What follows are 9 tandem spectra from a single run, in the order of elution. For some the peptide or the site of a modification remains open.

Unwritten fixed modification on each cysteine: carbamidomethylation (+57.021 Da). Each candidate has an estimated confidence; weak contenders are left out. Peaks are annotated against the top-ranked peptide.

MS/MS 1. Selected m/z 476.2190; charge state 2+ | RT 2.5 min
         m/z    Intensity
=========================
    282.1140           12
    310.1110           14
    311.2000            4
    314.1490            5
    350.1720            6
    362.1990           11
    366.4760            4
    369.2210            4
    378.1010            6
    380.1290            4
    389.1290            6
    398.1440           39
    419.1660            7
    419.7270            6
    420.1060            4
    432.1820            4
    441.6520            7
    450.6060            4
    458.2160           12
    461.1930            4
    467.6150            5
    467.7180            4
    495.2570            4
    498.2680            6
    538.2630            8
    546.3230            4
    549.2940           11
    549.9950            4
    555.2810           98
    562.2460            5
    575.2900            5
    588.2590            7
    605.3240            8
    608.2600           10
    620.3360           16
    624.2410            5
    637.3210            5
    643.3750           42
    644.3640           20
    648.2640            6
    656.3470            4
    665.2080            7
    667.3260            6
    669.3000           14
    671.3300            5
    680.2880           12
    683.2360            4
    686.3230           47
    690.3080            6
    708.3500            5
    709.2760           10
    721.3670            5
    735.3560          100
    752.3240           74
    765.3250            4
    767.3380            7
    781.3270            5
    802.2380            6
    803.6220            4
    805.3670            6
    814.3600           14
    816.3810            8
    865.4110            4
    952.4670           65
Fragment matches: 735.3560 y7 | 620.3360 y6 | 549.2940 y5 | 467.7180 prec-NH3++
Proposed sequence: SEDASSSLR (confidence 50%)

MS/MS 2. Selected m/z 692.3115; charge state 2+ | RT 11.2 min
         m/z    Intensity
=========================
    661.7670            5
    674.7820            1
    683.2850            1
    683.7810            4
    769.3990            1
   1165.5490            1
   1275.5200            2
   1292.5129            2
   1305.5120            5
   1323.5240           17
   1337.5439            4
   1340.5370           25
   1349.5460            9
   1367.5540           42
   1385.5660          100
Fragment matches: no assignments
Proposed sequence: no reliable match

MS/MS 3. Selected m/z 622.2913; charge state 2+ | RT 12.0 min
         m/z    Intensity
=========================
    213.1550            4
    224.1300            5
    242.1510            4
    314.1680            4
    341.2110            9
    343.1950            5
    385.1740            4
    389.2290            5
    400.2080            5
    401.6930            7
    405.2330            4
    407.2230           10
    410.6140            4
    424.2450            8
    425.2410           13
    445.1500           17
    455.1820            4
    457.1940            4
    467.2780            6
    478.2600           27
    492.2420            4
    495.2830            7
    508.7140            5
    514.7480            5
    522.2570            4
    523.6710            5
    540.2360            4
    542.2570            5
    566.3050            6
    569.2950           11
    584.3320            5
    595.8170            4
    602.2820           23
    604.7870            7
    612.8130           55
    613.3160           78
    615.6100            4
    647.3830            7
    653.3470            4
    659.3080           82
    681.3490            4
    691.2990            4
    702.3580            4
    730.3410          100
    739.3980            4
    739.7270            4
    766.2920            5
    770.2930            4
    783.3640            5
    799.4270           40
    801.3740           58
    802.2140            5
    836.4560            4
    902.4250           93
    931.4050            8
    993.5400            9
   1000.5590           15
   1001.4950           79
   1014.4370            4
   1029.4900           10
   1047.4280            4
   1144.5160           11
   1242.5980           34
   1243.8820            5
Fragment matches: 799.4270 y7 | 445.1500 b4 | 1144.5160 y10 | 1029.4900 y9 | 766.2920 b7-H2O
Proposed sequence: VDDDPNQAEIK (confidence 40%)

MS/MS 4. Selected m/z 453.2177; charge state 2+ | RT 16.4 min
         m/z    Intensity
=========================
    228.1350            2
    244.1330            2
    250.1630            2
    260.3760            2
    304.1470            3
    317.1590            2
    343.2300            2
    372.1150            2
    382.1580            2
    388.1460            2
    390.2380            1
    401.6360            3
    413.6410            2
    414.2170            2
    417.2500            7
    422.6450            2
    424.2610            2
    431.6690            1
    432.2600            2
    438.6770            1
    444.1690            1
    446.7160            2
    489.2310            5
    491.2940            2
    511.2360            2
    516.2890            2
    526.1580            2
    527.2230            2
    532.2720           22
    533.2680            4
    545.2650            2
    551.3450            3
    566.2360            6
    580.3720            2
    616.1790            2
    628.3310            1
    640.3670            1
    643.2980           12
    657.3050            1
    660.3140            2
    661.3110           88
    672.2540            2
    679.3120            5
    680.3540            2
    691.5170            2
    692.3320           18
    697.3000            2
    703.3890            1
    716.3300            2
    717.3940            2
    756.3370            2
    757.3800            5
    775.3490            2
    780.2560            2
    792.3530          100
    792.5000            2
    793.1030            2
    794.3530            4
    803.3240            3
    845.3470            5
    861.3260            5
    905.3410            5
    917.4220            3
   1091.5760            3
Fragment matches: 792.3530 y6 | 661.3110 y5 | 532.2720 y4 | 643.2980 y5-H2O | 417.2500 y3
Proposed sequence: IMEDLER (confidence 75%)

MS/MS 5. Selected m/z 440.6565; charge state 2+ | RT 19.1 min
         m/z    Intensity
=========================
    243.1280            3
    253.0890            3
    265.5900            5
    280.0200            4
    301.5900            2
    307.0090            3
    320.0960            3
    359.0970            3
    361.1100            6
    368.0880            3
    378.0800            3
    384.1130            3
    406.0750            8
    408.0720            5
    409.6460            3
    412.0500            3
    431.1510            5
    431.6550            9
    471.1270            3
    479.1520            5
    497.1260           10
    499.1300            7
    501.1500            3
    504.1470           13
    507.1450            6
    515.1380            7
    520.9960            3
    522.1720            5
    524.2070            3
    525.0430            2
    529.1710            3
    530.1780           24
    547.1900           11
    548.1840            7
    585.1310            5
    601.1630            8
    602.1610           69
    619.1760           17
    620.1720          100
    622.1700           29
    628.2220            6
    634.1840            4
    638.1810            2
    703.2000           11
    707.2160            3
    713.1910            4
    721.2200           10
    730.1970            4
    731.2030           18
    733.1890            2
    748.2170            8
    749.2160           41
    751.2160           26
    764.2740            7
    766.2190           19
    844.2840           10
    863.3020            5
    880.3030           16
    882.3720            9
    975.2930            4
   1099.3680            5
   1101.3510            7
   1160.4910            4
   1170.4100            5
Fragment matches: no assignments
Proposed sequence: no peptide assigned

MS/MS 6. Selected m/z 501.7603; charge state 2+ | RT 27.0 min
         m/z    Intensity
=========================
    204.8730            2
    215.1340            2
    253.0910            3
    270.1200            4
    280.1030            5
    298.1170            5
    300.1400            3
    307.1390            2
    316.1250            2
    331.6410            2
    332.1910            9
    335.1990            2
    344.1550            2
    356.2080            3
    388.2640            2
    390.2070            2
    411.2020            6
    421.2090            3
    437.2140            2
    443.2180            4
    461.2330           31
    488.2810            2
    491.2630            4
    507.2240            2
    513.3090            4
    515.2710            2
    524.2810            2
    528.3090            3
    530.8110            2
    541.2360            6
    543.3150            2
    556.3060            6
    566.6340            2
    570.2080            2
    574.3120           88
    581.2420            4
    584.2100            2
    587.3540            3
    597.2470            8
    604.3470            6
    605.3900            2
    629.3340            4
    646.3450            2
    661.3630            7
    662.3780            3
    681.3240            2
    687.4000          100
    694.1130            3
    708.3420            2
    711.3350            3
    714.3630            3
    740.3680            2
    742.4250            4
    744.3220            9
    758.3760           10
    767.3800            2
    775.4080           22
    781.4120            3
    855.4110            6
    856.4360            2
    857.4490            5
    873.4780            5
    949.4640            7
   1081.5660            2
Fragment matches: 687.4000 y6 | 574.3120 y5 | 461.2330 y4 | 332.1910 y3 | 411.2020 b3-H2O | 556.3060 y5-H2O | 873.4780 y7 | 298.1170 b2-H2O | 443.2180 y4-H2O | 316.1250 b2 | 335.1990 y6-H2O++ | 524.2810 b4-H2O
Proposed sequence: EWLLENAK (confidence 99%)

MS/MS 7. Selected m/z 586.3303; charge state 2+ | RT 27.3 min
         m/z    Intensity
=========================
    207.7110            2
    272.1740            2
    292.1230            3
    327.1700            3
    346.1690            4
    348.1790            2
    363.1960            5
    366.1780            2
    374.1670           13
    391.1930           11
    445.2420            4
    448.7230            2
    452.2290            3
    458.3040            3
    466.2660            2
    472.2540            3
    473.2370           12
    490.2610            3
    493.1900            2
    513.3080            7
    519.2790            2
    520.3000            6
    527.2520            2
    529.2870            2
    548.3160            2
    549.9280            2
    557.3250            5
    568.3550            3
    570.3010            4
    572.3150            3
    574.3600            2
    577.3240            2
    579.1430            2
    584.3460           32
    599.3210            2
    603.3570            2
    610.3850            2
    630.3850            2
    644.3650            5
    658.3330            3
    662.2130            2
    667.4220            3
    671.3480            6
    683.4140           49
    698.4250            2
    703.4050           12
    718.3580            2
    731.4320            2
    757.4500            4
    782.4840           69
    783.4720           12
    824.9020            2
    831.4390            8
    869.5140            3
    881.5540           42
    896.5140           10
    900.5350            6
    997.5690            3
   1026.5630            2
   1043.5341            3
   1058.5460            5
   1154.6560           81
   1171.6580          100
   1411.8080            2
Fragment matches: no assignments
Proposed sequence: unidentified

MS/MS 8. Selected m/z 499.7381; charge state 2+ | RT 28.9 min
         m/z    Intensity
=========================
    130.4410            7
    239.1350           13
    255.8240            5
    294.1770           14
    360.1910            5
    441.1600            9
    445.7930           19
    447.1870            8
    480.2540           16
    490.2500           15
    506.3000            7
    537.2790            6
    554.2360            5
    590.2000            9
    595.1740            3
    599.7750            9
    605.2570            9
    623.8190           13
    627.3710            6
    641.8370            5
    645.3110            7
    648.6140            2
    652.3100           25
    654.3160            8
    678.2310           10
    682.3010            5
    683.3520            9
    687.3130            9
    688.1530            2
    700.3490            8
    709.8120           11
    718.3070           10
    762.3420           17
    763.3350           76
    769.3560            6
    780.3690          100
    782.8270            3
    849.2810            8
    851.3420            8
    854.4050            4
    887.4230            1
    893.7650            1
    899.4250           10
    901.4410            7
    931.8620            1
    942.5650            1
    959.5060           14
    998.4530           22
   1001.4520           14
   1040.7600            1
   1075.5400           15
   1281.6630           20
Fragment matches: 780.3690 y6 | 763.3350 y6-NH3 | 652.3100 y5 | 762.3420 y6-H2O | 480.2540 y3 | 294.1770 y2 | 537.2790 y4
Proposed sequence: AFQDGWFK (confidence 90%)

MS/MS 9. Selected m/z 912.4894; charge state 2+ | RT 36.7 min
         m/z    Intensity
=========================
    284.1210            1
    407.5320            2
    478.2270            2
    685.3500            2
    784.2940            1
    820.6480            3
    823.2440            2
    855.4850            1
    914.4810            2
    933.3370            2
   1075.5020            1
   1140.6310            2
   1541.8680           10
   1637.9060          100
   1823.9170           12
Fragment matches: no assignments
Proposed sequence: no peptide assigned

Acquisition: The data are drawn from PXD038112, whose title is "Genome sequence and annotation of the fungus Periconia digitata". This sample is of Periconia digitata origin. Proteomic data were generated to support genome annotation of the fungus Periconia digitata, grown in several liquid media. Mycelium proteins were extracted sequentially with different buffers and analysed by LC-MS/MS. Conditions of this sample: strain: Y3 (CNCM I-4278); material: mycelium. Proteolytic enzyme: trypsin. The measurements were made on timsTOF Pro.